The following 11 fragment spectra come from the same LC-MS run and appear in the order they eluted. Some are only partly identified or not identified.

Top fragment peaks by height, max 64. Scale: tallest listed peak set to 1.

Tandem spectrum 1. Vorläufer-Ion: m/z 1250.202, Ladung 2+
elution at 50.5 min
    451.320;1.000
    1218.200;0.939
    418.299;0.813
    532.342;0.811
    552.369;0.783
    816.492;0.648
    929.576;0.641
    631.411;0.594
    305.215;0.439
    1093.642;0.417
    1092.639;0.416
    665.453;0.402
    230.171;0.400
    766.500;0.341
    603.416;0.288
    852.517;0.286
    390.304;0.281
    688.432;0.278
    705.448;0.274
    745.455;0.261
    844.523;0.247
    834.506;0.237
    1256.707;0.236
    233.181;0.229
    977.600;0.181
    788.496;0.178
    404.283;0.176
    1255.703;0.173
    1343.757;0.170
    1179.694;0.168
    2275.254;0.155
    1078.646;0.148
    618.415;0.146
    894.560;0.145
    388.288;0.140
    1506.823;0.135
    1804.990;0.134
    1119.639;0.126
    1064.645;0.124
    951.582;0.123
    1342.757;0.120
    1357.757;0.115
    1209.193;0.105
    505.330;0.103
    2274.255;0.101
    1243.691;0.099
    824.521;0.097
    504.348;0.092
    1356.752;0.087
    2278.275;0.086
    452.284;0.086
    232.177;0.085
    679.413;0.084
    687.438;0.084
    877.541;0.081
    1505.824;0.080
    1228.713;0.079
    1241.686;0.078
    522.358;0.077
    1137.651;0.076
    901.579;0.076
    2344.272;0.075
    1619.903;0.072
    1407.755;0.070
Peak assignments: y1 +K[TMTpro] = 451.32, y2 +T = 552.37, y3 +L = 665.45, y4 +T = 766.50, y5 +Q = 894.56, y8 +TTM[Oxidation] = 1243.69, b1 +[TMTpro]-L = 418.30, b2 +N = 532.34, b3 +V = 631.41, b4 +G = 688.43, b5 +G = 745.46, b6 +A = 816.49, b7 +L = 929.58, b8 +Y = 1092.64, b9 +Y = 1255.70, b10 +T = 1356.75, y5-NH3 = 877.54, y6-CH4SO = 977.60, y7-CH4SO = 1078.65, y8-CH4SO = 1179.69, y9-CH4SO = 1342.76, y10-CH4SO = 1505.82, a1 = 390.30, a2 = 504.35, a3 = 603.42, a6 = 788.50, a7 = 901.58, a8 = 1064.65, intact tag = 305.22, b8 iso1 = 1093.64, b9 iso1 = 1256.71, y9-CH4SO iso1 = 1343.76, b10 iso1 = 1357.76, y10-CH4SO iso1 = 1506.82
Match: [TMTpro]-LNVGGALYYTTM[Oxidation]QTLTK[TMTpro] as its M+1 isotope
How sure: 0.99
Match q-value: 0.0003
Order taken from the database: T11-M12

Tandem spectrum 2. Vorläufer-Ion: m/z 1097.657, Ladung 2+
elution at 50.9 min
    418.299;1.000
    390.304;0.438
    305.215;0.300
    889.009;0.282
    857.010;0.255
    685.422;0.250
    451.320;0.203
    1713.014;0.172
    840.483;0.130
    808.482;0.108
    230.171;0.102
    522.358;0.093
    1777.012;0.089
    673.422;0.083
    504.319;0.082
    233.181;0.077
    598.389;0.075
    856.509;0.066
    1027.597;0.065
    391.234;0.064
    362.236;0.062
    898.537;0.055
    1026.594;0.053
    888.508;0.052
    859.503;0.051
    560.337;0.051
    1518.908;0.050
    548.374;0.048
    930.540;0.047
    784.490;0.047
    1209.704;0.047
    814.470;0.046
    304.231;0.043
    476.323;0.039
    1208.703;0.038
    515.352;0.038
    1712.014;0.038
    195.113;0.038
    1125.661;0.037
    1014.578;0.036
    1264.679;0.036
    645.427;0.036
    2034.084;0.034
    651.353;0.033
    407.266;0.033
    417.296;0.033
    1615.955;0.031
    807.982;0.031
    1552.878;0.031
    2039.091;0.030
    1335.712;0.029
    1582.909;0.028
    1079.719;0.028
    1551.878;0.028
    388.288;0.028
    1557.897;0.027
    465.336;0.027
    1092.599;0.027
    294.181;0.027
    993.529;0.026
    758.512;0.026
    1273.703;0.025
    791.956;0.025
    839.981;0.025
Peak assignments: y1 +K[TMTpro] = 451.32, y2 +F = 598.39, y3 +S = 685.42, y4 +V = 784.49, y5 +N = 898.54, y6 +Q = 1026.59, y7 +V = 1125.66, y12^2 = 839.98, y13^2 +P = 888.51, b1 +[TMTpro]-I = 418.30, b2 +P = 515.35, y8-CH4SO = 1208.70, y12-CH4SO^2 = 807.98, y13-CH4SO = 1712.01, y13-CH4SO^2 = 856.51, a1 = 390.30, PP internal = 195.11, PPV internal = 294.18, PPPV internal = 391.23, PPVI internal = 407.27, PPPVI internal = 504.32, PPPVIM[Oxidation] internal = 651.35, intact tag = 305.22, y12-CH4SO^2 iso1 = 808.48, y12^2 iso1 = 840.48, y13-CH4SO^2 iso1 = 857.01, y13^2 iso1 = 889.01, y6 iso1 = 1027.60, y8-CH4SO iso1 = 1209.70, y13-CH4SO iso1 = 1713.01
Match: [TMTpro]-IPPPVIM[Oxidation]VQNVSFK[TMTpro] as its M+1 isotope
How sure: 0.99
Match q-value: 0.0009
Order taken from the database: P3-M7

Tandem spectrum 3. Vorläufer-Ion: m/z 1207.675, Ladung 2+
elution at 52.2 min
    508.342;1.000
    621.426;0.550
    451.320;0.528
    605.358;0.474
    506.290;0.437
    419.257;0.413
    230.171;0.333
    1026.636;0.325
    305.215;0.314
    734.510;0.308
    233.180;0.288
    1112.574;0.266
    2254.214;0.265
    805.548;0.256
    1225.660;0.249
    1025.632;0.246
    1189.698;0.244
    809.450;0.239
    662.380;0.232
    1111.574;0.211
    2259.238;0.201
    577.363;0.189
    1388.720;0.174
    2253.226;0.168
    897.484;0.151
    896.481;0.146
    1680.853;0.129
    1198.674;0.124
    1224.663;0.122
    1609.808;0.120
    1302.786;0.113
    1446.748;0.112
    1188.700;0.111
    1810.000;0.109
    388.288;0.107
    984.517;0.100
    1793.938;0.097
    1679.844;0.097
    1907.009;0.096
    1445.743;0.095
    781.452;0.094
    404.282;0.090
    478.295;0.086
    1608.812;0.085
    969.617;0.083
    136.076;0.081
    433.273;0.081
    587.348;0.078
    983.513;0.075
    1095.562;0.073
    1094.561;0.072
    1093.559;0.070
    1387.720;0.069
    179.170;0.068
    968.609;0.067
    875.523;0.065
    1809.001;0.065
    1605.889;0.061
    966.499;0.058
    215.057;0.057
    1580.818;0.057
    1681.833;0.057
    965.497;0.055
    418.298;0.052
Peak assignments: y1 +K[TMTpro] = 451.32, y2 +G = 508.34, y3 +L = 621.43, y4 +L = 734.51, y5 +A = 805.55, y6 +Y = 968.61, y7 +G = 1025.63, y8 +Y = 1188.70, b1 +[TMTpro]-N = 419.26, b2 +S = 506.29, b3 +V = 605.36, b4 +G = 662.38, b5 +F = 809.45, b6 +S = 896.48, b7 +S = 983.51, b8 +Q = 1111.57, b9 +L = 1224.66, b10 +Y = 1387.72, b3-H2O = 587.35, b7-H2O = 965.50, b8-H2O = 1093.56, a2 = 478.30, a3 = 577.36, a5 = 781.45, imm. Y = 136.08, intact tag = 305.22, b6 iso1 = 897.48, b7-H2O iso1 = 966.50, y6 iso1 = 969.62, b7 iso1 = 984.52, y7 iso1 = 1026.64, b8-H2O iso1 = 1094.56, b8-H2O iso2 = 1095.56, b8 iso1 = 1112.57, y8 iso1 = 1189.70, b9 iso1 = 1225.66, b10 iso1 = 1388.72
Match: [TMTpro]-NSVGFSSQLYGYALLGK[TMTpro] as its M+2 isotope
How sure: 0.98
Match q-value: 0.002
Order taken from the database: none

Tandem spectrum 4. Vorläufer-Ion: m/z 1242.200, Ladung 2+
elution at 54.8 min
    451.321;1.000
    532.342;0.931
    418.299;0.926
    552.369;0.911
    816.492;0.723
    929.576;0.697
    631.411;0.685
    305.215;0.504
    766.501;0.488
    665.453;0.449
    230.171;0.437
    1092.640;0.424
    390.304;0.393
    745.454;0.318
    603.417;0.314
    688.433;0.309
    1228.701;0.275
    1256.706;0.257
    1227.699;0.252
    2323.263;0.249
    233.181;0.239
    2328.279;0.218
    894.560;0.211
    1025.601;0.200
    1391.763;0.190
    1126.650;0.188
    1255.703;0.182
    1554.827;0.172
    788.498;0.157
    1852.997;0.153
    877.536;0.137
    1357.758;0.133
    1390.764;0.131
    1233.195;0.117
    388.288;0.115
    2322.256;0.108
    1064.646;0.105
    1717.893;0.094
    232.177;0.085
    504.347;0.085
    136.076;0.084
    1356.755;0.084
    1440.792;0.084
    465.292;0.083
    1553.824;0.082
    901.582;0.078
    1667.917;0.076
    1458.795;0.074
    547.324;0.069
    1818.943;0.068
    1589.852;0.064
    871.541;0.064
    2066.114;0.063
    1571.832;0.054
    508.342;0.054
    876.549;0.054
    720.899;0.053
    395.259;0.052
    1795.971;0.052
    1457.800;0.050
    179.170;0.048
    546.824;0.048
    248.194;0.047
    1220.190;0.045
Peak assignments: y1 +K[TMTpro] = 451.32, y2 +T = 552.37, y3 +L = 665.45, y4 +T = 766.50, y5 +Q = 894.56, y6 +M = 1025.60, y7 +T = 1126.65, y8 +T = 1227.70, y9 +Y = 1390.76, y10 +Y = 1553.82, b1 +[TMTpro]-L = 418.30, b2 +N = 532.34, b3 +V = 631.41, b4 +G = 688.43, b5 +G = 745.45, b6 +A = 816.49, b7 +L = 929.58, b8 +Y = 1092.64, b9 +Y = 1255.70, b10 +T = 1356.76, b11 +T = 1457.80, y5-H2O = 876.55, y5-NH3 = 877.54, a1 = 390.30, a2 = 504.35, a3 = 603.42, a6 = 788.50, a7 = 901.58, a8 = 1064.65, parent-NH3^2 = 1233.20, imm. Y = 136.08, intact tag = 305.22, y8 iso1 = 1228.70, b9 iso1 = 1256.71, b10 iso1 = 1357.76, y9 iso1 = 1391.76, b11 iso1 = 1458.80, y10 iso1 = 1554.83
Match: [TMTpro]-LNVGGALYYTTMQTLTK[TMTpro] as its M+1 isotope
How sure: 0.90
Order taken from the database: none

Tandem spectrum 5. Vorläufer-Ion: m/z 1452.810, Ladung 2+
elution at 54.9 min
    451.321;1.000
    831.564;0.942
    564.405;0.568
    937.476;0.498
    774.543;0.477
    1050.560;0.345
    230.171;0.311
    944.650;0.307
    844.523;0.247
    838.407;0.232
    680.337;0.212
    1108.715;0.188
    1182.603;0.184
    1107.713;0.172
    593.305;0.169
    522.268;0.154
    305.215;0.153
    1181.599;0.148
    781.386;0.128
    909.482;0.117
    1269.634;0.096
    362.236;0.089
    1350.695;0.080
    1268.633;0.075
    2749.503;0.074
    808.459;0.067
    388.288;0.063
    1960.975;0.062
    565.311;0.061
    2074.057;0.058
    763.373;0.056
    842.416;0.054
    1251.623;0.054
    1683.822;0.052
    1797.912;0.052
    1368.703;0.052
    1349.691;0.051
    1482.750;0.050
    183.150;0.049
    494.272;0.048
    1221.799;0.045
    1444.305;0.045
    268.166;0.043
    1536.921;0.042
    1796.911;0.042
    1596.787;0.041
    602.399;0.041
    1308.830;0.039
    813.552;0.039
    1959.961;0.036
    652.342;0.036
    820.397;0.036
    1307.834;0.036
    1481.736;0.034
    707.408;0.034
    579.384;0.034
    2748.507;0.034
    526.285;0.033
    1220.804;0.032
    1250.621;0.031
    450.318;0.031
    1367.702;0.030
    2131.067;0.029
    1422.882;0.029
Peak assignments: y1 +K[TMTpro] = 451.32, y2 +L = 564.41, y4 +PI = 774.54, y5 +G = 831.56, y6 +L = 944.65, y7 +Y = 1107.71, y8 +L = 1220.80, y9 +S = 1307.83, b1 +[TMTpro]-G = 362.24, b2 +C[Carbamidomethyl] = 522.27, b3 +A = 593.31, b4 +S = 680.34, b5 +T = 781.39, b6 +G = 838.41, b7 +V = 937.48, b8 +I = 1050.56, b9 +M = 1181.60, b10 +S = 1268.63, b11 +V = 1367.70, b12 +N = 1481.74, b16 = 1959.96, b5-H2O = 763.37, b6-H2O = 820.40, b10-H2O = 1250.62, b11-H2O = 1349.69, a2 = 494.27, a3 = 565.31, a4 = 652.34, a7 = 909.48, LGP internal = 268.17, intact tag = 305.22, y7 iso1 = 1108.72, b9 iso1 = 1182.60, y8 iso1 = 1221.80, b10-H2O iso1 = 1251.62, b10 iso1 = 1269.63, y9 iso1 = 1308.83, b11-H2O iso1 = 1350.70, b11 iso1 = 1368.70, b12 iso1 = 1482.75, b16 iso1 = 1960.98
Match: [TMTpro]-GC[Carbamidomethyl]ASTGVIMSVNN[Deamidated]SLYLGPILK[TMTpro] as its M+1 isotope
How sure: 0.65
Other possibilities: [TMTpro]-GC[Carbamidomethyl]ASTGVIMSVN[Deamidated]NSLYLGPILK[TMTpro] as its M+1 isotope (confidence 0.25)

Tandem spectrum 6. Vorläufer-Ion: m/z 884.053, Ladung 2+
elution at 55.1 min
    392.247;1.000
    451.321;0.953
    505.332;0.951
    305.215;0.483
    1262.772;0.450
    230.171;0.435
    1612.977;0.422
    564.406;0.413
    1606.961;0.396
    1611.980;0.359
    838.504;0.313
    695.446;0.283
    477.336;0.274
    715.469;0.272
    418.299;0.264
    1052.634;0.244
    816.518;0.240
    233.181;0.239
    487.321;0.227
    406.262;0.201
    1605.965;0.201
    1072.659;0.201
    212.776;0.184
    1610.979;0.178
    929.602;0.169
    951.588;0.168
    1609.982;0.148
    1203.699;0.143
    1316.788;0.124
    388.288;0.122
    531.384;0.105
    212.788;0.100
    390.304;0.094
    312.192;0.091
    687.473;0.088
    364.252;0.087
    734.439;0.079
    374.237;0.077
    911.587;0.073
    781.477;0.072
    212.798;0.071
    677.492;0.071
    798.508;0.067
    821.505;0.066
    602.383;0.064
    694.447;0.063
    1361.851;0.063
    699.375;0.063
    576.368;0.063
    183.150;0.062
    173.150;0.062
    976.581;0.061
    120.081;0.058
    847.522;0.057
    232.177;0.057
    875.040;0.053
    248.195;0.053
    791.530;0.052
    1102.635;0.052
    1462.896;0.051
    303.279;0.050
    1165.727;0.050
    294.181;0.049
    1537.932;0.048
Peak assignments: y1 +K[TMTpro] = 451.32, y2 +L = 564.41, y3 +M = 695.45, y4 +E[Methyl] = 838.50, y5 +I = 951.59, y6 +T = 1052.63, y7 +I = 1165.73, y8 +P = 1262.77, b1 +[TMTpro]-S = 392.25, b2 +L = 505.33, b3 +P = 602.38, b4 +I = 715.47, b5 +T = 816.52, b6 +I = 929.60, b7 +E[Methyl] = 1072.66, b8 +M = 1203.70, b9 +L = 1316.79, b2-H2O = 487.32, b5-H2O = 798.51, b6-H2O = 911.59, a1 = 364.25, a2 = 477.34, a4 = 687.47, parent-H2O^2 = 875.04, PIT-H2O internal = 294.18, PIT internal = 312.19, PITIE[Methyl]M internal = 699.38, intact tag = 305.22
Match: [TMTpro]-SLPITIE[Methyl]MLK[TMTpro]
How sure: 0.90
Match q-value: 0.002
Order taken from the database: none

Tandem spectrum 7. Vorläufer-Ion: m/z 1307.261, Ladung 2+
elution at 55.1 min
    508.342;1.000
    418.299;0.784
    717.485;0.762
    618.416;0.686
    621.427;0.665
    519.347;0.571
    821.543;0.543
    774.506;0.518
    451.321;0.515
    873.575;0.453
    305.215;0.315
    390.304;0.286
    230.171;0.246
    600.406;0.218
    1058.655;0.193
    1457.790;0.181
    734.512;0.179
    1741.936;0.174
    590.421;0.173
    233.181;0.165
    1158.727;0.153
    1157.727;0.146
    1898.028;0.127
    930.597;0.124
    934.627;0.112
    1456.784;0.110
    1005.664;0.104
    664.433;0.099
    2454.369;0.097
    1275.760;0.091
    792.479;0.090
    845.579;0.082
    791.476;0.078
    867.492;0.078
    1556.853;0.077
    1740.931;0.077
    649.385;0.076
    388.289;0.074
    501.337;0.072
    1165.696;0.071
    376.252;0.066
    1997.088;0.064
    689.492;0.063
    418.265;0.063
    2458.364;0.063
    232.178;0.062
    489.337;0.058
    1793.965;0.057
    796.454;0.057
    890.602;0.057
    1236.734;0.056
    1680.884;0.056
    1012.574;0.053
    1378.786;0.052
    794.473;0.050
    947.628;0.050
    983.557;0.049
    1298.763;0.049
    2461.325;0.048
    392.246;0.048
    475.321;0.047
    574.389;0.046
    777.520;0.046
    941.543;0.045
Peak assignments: y1 +K[TMTpro] = 451.32, y2 +G = 508.34, y3 +L = 621.43, y4 +I = 734.51, y5 +S = 821.54, y6 +I = 934.63, y7 +A = 1005.66, y8 +C[Carbamidomethyl] = 1165.70, y9 +A = 1236.73, y11 +GM[Dioxidation] = 1456.78, y14 +GQV = 1740.93, b1 +[TMTpro]-I = 418.30, b2 +T = 519.35, b3 +V = 618.42, b4 +V = 717.49, b5 +G = 774.51, b6 +V = 873.58, b7 +G = 930.60, b8 +Q = 1058.66, b9 +V = 1157.73, b2-H2O = 501.34, b3-H2O = 600.41, a1 = 390.30, a3 = 590.42, a4 = 689.49, a6 = 845.58, intact tag = 305.22, b9 iso1 = 1158.73, y11 iso1 = 1457.79
Match: [TMTpro]-ITVVGVGQVGM[Dioxidation]AC[Carbamidomethyl]AISILGK[TMTpro]
How sure: 0.90
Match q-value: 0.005
Order taken from the database: G10-M11

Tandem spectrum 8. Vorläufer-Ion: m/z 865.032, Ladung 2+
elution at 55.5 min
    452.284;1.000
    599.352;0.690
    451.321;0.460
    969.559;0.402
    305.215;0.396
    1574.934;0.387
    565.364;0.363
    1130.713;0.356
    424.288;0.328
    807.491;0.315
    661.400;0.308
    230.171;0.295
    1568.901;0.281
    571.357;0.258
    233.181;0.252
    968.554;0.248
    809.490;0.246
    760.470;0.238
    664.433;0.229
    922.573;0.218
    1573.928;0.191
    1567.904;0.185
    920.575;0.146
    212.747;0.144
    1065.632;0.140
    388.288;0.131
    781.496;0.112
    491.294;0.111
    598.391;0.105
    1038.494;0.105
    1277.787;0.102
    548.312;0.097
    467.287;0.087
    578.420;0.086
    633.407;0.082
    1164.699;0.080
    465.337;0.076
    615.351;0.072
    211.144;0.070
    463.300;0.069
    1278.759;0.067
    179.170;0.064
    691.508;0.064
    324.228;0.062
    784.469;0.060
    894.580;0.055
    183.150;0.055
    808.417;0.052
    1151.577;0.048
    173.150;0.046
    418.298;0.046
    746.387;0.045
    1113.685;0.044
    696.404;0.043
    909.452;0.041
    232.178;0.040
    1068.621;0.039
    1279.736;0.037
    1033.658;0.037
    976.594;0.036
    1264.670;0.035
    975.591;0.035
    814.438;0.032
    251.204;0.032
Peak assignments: y1 +K[TMTpro] = 451.32, y2 +N = 565.36, y3 +V = 664.43, y4 +E[Methyl] = 807.49, y5 +I = 920.58, y6 +L = 1033.66, y7 +P = 1130.71, y8 +F = 1277.79, b1 +[TMTpro]-F = 452.28, b2 +F = 599.35, b3 +P = 696.40, b4 +L = 809.49, b5 +I = 922.57, b6 +E[Methyl] = 1065.63, b7 +V = 1164.70, y7-NH3 = 1113.69, a1 = 424.29, a2 = 571.36, a4 = 781.50, a5 = 894.58, PL-CO internal = 183.15, PL internal = 211.14, PLI internal = 324.23, PLIE[Methyl] internal = 467.29, intact tag = 305.22
Match: [TMTpro]-FFPLIE[Methyl]VNK[TMTpro]
How sure: 0.90
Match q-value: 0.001
Order taken from the database: none

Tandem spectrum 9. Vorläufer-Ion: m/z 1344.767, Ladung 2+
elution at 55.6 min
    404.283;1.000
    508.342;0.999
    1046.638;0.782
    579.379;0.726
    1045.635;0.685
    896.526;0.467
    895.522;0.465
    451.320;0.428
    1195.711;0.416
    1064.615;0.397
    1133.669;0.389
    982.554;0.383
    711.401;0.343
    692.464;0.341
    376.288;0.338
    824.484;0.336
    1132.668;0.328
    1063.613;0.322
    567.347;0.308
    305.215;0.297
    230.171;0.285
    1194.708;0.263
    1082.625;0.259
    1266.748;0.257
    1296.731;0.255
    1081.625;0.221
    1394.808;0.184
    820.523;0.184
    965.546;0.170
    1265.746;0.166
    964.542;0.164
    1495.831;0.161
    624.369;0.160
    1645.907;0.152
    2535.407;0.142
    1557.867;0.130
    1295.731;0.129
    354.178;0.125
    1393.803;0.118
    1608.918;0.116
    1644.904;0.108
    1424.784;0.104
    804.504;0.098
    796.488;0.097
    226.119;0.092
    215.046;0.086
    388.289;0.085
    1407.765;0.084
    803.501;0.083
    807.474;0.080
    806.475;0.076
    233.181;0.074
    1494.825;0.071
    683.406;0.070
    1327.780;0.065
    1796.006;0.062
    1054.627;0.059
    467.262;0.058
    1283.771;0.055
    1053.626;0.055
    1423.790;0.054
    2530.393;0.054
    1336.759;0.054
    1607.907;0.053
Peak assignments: y1 +K[TMTpro] = 451.32, y2 +G = 508.34, y3 +A = 579.38, y4 +L = 692.46, y5 +Q = 820.52, y7 +PQ = 1045.64, y8 +S = 1132.67, y9 +Y = 1295.73, y10 +Q = 1423.79, y11 +A = 1494.83, y12 +L = 1607.91, b1 +[TMTpro]-V = 404.28, b2 +Y = 567.35, b3 +G = 624.37, b4 +S = 711.40, b5 +L = 824.48, b6 +A = 895.52, b7 +S = 982.55, b8 +V = 1081.63, b9 +L = 1194.71, b10 +A = 1265.75, b11 +Q = 1393.80, y5-NH3 = 803.50, b5-H2O = 806.48, b7-H2O = 964.54, b8-H2O = 1063.61, a1 = 376.29, a4 = 683.41, a5 = 796.49, a8 = 1053.63, PQ internal = 226.12, PQQ internal = 354.18, PQQL internal = 467.26, intact tag = 305.22, b5-H2O iso1 = 807.47, b6 iso1 = 896.53, b7-H2O iso1 = 965.55, y7 iso1 = 1046.64, a8 iso1 = 1054.63, b8-H2O iso1 = 1064.62, b8 iso1 = 1082.63, y8 iso1 = 1133.67, b10 iso1 = 1266.75, b11 iso1 = 1394.81
Match: [TMTpro]-VYGSLASVLAQYSPQQLAGK[TMTpro]
How sure: 0.99
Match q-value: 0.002
Order taken from the database: P14-Q15

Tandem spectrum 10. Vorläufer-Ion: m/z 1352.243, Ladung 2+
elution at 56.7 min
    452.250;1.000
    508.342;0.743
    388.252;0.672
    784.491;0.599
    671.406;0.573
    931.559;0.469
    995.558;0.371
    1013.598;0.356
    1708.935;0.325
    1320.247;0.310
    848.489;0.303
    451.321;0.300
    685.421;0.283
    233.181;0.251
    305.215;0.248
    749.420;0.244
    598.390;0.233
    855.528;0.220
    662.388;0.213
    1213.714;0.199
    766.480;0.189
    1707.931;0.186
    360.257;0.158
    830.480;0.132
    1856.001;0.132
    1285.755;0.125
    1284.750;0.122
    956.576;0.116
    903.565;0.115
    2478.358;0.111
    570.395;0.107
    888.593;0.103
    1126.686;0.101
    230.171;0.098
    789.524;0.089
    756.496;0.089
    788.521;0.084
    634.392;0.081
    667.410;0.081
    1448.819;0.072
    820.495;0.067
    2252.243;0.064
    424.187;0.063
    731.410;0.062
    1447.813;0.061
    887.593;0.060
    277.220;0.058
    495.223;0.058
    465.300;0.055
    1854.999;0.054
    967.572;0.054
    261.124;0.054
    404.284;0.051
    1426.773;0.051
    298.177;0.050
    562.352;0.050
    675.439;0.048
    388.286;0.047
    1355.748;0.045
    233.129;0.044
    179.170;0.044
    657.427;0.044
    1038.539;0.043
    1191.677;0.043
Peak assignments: y1 +K[TMTpro] = 451.32, y2 +G = 508.34, y3 +Y = 671.41, y4 +L = 784.49, y5 +A = 855.53, y6 +T = 956.58, y7 +G = 1013.60, y8 +L = 1126.69, y9 +S = 1213.71, y10 +A = 1284.75, y11 +Y = 1447.81, y13 +PY = 1707.93, y14 +F = 1855.00, b1 +[TMTpro]-M[Oxidation] = 452.25, b3 +PL = 662.39, b4 +S = 749.42, b5 +V = 848.49, b6 +F = 995.56, y4-H2O = 766.48, b3-CH4SO = 598.39, b4-CH4SO = 685.42, b4-H2O = 731.41, b5-H2O = 830.48, b6-CH4SO = 931.56, b8-CH4SO = 1191.68, a3 = 634.39, a5 = 820.50, PY-CO internal = 233.13, PY internal = 261.12, PLS internal = 298.18, PYY internal = 424.19, PYYA internal = 495.22, intact tag = 305.22, y10 iso1 = 1285.76, y11 iso1 = 1448.82, y13 iso1 = 1708.94, y14 iso1 = 1856.00
Match: [TMTpro]-M[Oxidation]PLSVFPYYASLGTALYGK[TMTpro] as its M+1 isotope
How sure: 0.99
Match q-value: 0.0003
Order taken from the database: P2-L3, P7-Y8

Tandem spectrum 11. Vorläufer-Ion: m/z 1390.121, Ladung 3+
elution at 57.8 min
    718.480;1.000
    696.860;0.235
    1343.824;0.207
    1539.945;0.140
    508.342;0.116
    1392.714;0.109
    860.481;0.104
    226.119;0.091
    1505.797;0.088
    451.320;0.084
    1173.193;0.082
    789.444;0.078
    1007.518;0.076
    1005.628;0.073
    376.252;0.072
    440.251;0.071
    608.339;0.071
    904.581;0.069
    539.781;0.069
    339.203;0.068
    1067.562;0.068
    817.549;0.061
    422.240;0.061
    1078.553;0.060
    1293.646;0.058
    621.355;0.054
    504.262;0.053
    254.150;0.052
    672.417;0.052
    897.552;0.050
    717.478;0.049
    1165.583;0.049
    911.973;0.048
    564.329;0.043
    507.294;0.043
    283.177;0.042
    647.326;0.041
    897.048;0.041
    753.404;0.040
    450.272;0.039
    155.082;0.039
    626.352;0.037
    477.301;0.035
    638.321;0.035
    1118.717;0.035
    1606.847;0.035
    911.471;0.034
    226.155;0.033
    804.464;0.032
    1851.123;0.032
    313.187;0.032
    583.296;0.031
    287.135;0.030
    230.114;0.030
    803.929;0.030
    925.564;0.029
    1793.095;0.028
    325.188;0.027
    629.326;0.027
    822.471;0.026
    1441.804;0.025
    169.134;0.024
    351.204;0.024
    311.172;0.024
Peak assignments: y1 +K[TMTpro] = 451.32, y2 +G = 508.34, y4 +PL = 718.48, y5 +V = 817.55, y6 +S = 904.58, y7 +T = 1005.63, y8 +L = 1118.72, y10 +PQ = 1343.82, y10^2 = 672.42, y12 +PV = 1539.95, y15 +PGV = 1793.10, y15^2 = 897.05, y16^2 +G = 925.56, b1 +[TMTpro]-A = 376.25, b2 +T = 477.30, b3 +S = 564.33, b4 +G = 621.36, b6 +PA = 789.44, b7 +A = 860.48, b8 +M[Oxidation] = 1007.52, b9 +A = 1078.55, b10 +S = 1165.58, b11 +Q = 1293.65, b12 +V = 1392.71, b13 +L = 1505.80, b14 +T = 1606.85, b13-CH4SO = 1441.80, GP internal = 155.08, PQ internal = 226.12, TQ internal = 230.11, PGV internal = 254.15, ASQ internal = 287.14, GPGV internal = 311.17, AQL internal = 313.19, VPQ internal = 325.19, PQL internal = 339.20, PGVP internal = 351.20, PVPQ internal = 422.24, PQLT internal = 440.25, PGVPV internal = 450.27, PQLTSV internal = 626.35, y15^2 iso1 = 897.55
Match: [TMTpro]-ATSGPAAM[Oxidation]ASQVLTQSAQLALGPGVPVPQLTSVPLGK[TMTpro] as its M+1 isotope
How sure: 0.99
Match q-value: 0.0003
Order taken from the database: P5-A6, Q15-L21, P23-V25, P26-V27, P28-Q29, P34-L35

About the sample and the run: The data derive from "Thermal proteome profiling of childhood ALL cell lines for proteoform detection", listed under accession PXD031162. The specimen is from Homo sapiens. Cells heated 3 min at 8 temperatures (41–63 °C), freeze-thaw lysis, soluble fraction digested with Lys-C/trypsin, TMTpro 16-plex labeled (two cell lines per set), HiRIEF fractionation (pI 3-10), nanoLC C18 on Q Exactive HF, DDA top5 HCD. Conditions of this sample: material: cells; health: childhood B cell precursor acute lymphoblastic leukemia; extract: soluble protein after heat treatment; fraction: 56. The peptides come from proteins digested with trypsin. Acquisition details: instrument Q Exactive HF, fragmentation HCD.